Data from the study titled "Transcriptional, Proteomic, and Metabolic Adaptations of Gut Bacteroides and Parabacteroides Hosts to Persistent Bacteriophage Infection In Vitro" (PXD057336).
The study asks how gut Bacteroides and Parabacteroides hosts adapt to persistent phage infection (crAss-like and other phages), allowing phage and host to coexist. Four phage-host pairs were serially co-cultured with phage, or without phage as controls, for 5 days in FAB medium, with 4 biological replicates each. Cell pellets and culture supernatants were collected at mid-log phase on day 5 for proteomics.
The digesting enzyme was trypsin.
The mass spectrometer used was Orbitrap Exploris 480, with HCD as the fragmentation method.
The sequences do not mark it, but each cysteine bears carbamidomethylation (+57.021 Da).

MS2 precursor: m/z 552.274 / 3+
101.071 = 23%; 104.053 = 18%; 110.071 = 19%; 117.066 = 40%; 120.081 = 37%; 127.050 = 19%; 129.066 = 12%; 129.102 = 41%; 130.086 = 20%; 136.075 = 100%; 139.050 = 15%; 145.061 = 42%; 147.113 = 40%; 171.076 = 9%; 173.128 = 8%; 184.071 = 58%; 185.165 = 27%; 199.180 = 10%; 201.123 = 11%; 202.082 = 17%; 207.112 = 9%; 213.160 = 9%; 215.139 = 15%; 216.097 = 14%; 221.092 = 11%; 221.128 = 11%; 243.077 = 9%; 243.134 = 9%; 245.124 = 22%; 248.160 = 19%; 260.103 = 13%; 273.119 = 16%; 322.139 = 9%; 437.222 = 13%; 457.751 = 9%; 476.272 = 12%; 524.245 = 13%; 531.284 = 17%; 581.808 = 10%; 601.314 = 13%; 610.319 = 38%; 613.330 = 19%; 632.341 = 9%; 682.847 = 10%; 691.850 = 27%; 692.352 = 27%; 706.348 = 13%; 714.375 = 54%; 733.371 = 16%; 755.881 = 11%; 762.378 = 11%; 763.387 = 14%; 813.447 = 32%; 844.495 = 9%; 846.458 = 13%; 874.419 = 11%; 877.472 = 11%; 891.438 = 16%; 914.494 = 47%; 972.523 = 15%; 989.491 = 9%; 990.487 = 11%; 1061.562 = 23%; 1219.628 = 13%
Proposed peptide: GSGAYGTFTVTHDITK 99%
Modifications: none
Theoretical neutral mass: 1653.7999 Da
Share of listed intensity explained: 75%
Cleavages seen: 13 of 15
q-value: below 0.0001
Observed mass: 1653.800 Da
Order taken from the database: G1-S2, D13-I14
Annotated peaks:
101.071 int(GA-CO)
110.071 imm H
117.066 a2
120.081 imm F
127.050 b2-H2O
129.066 int(GA)
129.102 y1-H2O
130.086 y1-NH3
136.075 imm Y
145.061 b2
147.113 y1
173.128 int(TV-CO)
184.071 b3-H2O
201.123 int(TV)
202.082 b3
215.139 int(IT)
216.097 int(SGA)
221.092 int(YG)
245.124 a4
248.160 y2
273.119 b4
322.139 int(YGT)
457.751 y8²⁺
476.272 y4
531.284 y9²⁺
581.808 y10²⁺
601.314 y11-H2O²⁺
610.319 y11²⁺
613.330 y5
682.847 y12-H2O²⁺
691.850 y12²⁺
692.352 y12²⁺ iso1
714.375 y6
755.881 y14²⁺
813.447 y7
914.494 y8
1061.562 y9
1219.628 y11